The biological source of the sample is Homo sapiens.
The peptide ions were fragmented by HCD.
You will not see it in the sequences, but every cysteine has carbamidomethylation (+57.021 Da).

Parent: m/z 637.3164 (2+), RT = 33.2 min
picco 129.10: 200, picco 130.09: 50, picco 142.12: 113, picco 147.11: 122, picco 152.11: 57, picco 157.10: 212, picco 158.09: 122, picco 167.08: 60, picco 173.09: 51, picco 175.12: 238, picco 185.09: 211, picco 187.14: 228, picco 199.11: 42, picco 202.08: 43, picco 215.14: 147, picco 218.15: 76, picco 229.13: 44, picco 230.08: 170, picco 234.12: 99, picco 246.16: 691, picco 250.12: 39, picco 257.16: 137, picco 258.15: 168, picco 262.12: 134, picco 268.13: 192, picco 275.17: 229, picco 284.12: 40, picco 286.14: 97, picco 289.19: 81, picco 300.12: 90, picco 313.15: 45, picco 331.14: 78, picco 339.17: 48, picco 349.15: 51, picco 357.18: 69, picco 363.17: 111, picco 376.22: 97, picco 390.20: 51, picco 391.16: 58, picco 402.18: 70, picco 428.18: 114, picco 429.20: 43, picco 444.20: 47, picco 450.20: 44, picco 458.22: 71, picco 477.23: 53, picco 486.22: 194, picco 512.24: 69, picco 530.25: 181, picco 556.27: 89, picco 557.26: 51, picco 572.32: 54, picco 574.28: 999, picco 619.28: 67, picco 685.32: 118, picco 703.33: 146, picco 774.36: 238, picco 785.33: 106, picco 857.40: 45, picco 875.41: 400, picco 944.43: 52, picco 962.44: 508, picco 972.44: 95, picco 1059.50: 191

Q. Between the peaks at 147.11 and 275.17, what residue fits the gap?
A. The residue matching the gap of 128.06 is glutamine (Q), residue mass 128.06.

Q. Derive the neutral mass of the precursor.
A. Neutral mass: 1272.618 Da; formula: (m/z − 1.00728) × 2.

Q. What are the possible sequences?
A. LTPSTAEPSDQK
Confidence: very high, 99%
Next best: nothing close

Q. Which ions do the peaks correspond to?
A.
y5 574.28
y9 962.44
y8 875.41
y7 774.36
y2 275.17
a2 187.14
internal-PS-CO 157.10
internal-PS 185.09
y1-H2O 129.10
internal-PSTAE 486.22
internal-TPS-H2O 268.13
y10 1059.50
y10(2+) 530.25
y2-NH3 258.15
b2 215.14
y6 703.33
y2-H2O 257.16
y1 147.11
y6-H2O 685.32
internal-PSDQ 428.18
internal-TPS 286.14
internal-PSD 300.12
y5-H2O 556.27
internal-PSTA 357.18
internal-PS-H2O 167.08
y4 477.23
y9-H2O 944.43
y5-NH3 557.26
internal-TA 173.09
y3 390.20
y1-NH3 130.09
y8-H2O 857.40
y8-H2O(2+) 429.20
internal-TP 199.11

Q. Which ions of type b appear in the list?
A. b2.